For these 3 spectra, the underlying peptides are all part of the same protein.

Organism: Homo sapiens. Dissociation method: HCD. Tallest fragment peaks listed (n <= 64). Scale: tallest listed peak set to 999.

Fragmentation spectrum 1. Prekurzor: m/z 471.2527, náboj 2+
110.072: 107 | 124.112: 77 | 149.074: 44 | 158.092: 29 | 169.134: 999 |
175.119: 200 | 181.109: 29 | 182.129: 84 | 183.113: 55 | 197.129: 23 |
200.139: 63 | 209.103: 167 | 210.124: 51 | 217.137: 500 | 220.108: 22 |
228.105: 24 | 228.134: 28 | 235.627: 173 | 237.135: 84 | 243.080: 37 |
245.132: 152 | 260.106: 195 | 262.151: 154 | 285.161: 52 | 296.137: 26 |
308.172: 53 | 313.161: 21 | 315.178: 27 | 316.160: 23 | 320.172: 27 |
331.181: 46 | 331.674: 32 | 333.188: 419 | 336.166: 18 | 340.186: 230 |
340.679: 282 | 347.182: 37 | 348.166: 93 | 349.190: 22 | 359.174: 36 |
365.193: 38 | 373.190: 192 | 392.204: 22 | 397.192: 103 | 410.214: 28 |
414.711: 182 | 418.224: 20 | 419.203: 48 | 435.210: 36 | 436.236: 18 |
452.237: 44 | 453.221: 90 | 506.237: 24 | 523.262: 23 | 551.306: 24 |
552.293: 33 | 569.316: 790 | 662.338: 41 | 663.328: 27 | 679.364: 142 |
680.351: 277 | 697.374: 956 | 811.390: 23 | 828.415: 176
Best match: LMQVHASR, 0.99
Ion assignments:
110.072: 107 "imm H" | 124.112: 77 "?" | 149.074: 44 "?" | 158.092: 29 "y1-NH3+" | 169.134: 999 "?" |
175.119: 200 "y1+" | 181.109: 29 "int HA-CO" | 182.129: 84 "?" | 183.113: 55 "?" | 197.129: 23 "?" |
200.139: 63 "int QV-CO" | 209.103: 167 "int HA" | 210.124: 51 "?" | 217.137: 500 "a2+" | 220.108: 22 "?" |
228.105: 24 "?" | 228.134: 28 "int QV" | 235.627: 173 "y4++" | 237.135: 84 "int VH" | 243.080: 37 "?" |
245.132: 152 "b2+" | 260.106: 195 "int MQ" | 262.151: 154 "y2+" | 285.161: 52 "y5++" | 296.137: 26 "int HAS" |
308.172: 53 "int VHA" | 313.161: 21 "?" | 315.178: 27 "y3-H2O+" | 316.160: 23 "y3-NH3+" | 320.172: 27 "?" |
331.181: 46 "?" | 331.674: 32 "b6-H2O++" | 333.188: 419 "y3+" | 336.166: 18 "?" | 340.186: 230 "y6-H2O++" |
340.679: 282 "b6++" | 347.182: 37 "?" | 348.166: 93 "?" | 349.190: 22 "y6++" | 359.174: 36 "int MQV" |
365.193: 38 "int QVH" | 373.190: 192 "b3+" | 392.204: 22 "?" | 397.192: 103 "?" | 410.214: 28 "?" |
414.711: 182 "y7++" | 418.224: 20 "?" | 419.203: 48 "?" | 435.210: 36 "?" | 436.236: 18 "?" |
452.237: 44 "y4-H2O+" | 453.221: 90 "y4-NH3+" | 506.237: 24 "?" | 523.262: 23 "?" | 551.306: 24 "y5-H2O+" |
552.293: 33 "y5-NH3+" | 569.316: 790 "y5+" | 662.338: 41 "b6-H2O+" | 663.328: 27 "b6-NH3+" | 679.364: 142 "y6-H2O+" |
680.351: 277 "b6+" | 697.374: 956 "y6+" | 811.390: 23 "y7-NH3+" | 828.415: 176 "y7+"

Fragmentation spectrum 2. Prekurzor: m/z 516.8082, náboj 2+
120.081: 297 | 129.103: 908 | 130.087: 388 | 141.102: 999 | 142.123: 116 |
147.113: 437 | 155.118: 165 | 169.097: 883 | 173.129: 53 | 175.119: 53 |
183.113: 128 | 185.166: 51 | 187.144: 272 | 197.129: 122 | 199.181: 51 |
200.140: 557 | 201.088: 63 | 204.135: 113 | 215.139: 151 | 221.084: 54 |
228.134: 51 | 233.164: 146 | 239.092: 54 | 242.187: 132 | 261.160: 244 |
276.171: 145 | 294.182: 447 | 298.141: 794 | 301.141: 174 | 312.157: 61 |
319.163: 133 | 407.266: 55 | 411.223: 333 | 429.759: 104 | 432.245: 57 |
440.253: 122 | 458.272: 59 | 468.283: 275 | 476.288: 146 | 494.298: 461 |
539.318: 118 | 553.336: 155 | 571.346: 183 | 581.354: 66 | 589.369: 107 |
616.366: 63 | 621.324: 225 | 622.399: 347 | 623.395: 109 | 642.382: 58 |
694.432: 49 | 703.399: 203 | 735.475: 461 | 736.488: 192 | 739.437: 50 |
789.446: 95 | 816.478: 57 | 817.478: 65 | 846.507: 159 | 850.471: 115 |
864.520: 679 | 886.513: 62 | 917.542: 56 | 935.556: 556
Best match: PAELKSIFK, 0.99
Ion assignments:
120.081: 297 "imm F" | 129.103: 908 "y1-H2O+" | 130.087: 388 "y1-NH3+" | 141.102: 999 "a2+" | 142.123: 116 "?" |
147.113: 437 "y1+" | 155.118: 165 "?" | 169.097: 883 "b2+" | 173.129: 53 "?" | 175.119: 53 "?" |
183.113: 128 "?" | 185.166: 51 "?" | 187.144: 272 "?" | 197.129: 122 "?" | 199.181: 51 "?" |
200.140: 557 "?" | 201.088: 63 "int AE" | 204.135: 113 "?" | 215.139: 151 "?" | 221.084: 54 "?" |
228.134: 51 "?" | 233.164: 146 "?" | 239.092: 54 "?" | 242.187: 132 "int LK" | 261.160: 244 "b5-H2O++" |
276.171: 145 "y2-H2O+" | 294.182: 447 "y2+" | 298.141: 794 "b3+" | 301.141: 174 "?" | 312.157: 61 "?" |
319.163: 133 "?" | 407.266: 55 "y3+" | 411.223: 333 "b4+" | 429.759: 104 "?" | 432.245: 57 "?" |
440.253: 122 "?" | 458.272: 59 "?" | 468.283: 275 "y8++" | 476.288: 146 "y4-H2O+" | 494.298: 461 "y4+" |
539.318: 118 "b5+" | 553.336: 155 "?" | 571.346: 183 "?" | 581.354: 66 "?" | 589.369: 107 "?" |
616.366: 63 "?" | 621.324: 225 "?" | 622.399: 347 "y5+" | 623.395: 109 "?" | 642.382: 58 "?" |
694.432: 49 "?" | 703.399: 203 "?" | 735.475: 461 "y6+" | 736.488: 192 "?" | 739.437: 50 "b7+" |
789.446: 95 "?" | 816.478: 57 "?" | 817.478: 65 "?" | 846.507: 159 "y7-H2O+" | 850.471: 115 "?" |
864.520: 679 "y7+" | 886.513: 62 "b8+" | 917.542: 56 "y8-H2O+" | 935.556: 556 "y8+"

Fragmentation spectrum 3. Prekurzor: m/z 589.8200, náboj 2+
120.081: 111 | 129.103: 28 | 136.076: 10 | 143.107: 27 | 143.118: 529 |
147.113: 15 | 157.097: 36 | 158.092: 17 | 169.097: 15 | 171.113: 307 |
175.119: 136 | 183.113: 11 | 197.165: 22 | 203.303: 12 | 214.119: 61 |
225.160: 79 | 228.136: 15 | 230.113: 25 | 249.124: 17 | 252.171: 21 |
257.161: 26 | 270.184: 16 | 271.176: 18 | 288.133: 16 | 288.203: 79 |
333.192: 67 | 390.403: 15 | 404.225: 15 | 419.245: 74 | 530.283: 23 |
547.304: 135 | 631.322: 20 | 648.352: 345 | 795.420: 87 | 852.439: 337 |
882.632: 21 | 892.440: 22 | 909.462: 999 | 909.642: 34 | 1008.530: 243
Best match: GIVGGFTQMIR, 0.99
Ion assignments:
120.081: 111 "imm F" | 129.103: 28 "int VG-CO" | 136.076: 10 "?" | 143.107: 27 "?" | 143.118: 529 "a2+" |
147.113: 15 "?" | 157.097: 36 "int VG" | 158.092: 17 "y1-NH3+" | 169.097: 15 "?" | 171.113: 307 "b2+" |
175.119: 136 "y1+" | 183.113: 11 "?" | 197.165: 22 "?" | 203.303: 12 "?" | 214.119: 61 "int VGG" |
225.160: 79 "?" | 228.136: 15 "?" | 230.113: 25 "int TQ" | 249.124: 17 "int FT" | 252.171: 21 "b3-H2O+" |
257.161: 26 "?" | 270.184: 16 "b3+" | 271.176: 18 "y2-NH3+" | 288.133: 16 "?" | 288.203: 79 "y2+" |
333.192: 67 "?" | 390.403: 15 "?" | 404.225: 15 "?" | 419.245: 74 "y3+" | 530.283: 23 "?" |
547.304: 135 "y4+" | 631.322: 20 "y5-NH3+" | 648.352: 345 "y5+" | 795.420: 87 "y6+" | 852.439: 337 "y7+" |
882.632: 21 "?" | 892.440: 22 "y8-NH3+" | 909.462: 999 "y8+" | 909.642: 34 "?" | 1008.530: 243 "y9+"

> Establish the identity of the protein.
Mitochondrial adenyl nucleotide antiporter SLC25A25 (SLC25A25, Q6KCM7).

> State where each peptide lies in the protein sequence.
PAELKSIFK (27-35), LMQVHASR (213-220), GIVGGFTQMIR (225-235).

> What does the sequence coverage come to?
That is 28 of 469 residues, so 6%.